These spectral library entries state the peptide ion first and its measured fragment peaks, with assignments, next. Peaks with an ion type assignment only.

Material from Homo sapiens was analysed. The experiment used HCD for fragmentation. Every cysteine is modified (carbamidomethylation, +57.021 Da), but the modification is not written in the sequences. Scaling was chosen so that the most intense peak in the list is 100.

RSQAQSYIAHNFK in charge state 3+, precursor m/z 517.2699
* [110.072,20] immonium H
* [120.081,12] immonium F
* [129.103,23] y1-H2O
* [130.087,10] y1-NH3
* [136.077,100] immonium Y
* [147.114,13] y1
* [209.105,29] int AH
* [244.142,10] b2
* [252.111,30] int HN
* [294.183,8] y2
* [320.664,13] b6-H2O²⁺
* [322.191,8] int IAH
* [323.148,29] int AHN
* [372.201,52] b3
* [391.200,16] y3-NH3
* [399.179,7] int HNF
* [408.227,37] y3
* [415.243,37] a4
* [426.212,9] b4-NH3
* [436.233,11] int IAHN
* [443.239,65] b4
* [470.217,16] int AHNF
* [543.299,8] a5
* [545.286,38] y4
* [571.298,43] b5
* [599.295,7] y5-NH3
* [616.323,76] y5
* [630.335,28] a6
* [640.320,52] b6-H2O
* [658.330,69] b6
* [729.410,40] y6
* [793.401,32] a7
* [804.373,11] b7-NH3
* [821.394,46] b7
* [892.479,14] y7
* [979.504,14] y8
* [1005.520,9] b9
How sure: confident